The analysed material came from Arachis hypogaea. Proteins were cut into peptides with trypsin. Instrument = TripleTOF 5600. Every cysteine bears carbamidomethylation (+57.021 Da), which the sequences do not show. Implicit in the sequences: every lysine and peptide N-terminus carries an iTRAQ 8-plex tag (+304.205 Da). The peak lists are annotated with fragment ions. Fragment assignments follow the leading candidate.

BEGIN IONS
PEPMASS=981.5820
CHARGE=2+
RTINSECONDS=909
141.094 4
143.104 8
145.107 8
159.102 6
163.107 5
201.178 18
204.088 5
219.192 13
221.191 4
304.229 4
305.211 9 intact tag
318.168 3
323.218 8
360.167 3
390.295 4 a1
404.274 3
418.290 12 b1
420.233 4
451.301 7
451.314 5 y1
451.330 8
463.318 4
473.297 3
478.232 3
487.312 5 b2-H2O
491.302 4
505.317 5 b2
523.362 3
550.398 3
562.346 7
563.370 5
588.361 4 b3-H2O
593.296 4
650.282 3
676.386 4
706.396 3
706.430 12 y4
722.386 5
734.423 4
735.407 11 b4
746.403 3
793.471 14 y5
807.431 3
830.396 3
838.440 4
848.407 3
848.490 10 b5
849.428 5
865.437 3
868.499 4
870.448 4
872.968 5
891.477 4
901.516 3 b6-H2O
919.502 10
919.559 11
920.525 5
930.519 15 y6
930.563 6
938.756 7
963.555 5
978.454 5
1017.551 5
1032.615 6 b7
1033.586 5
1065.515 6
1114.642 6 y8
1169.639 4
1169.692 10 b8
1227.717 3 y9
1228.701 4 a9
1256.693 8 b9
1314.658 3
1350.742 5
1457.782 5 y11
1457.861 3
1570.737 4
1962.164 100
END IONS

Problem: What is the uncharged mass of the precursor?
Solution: 1961.149 Da, calculated as (m/z − 1.00728) × 2.

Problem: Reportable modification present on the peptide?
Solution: No, none to report.

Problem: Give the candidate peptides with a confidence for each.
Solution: LSTEIAIHSPASK, fairly confident, 85%

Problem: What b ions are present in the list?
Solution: b1, b2, b4, b5, b7, b8 and b9.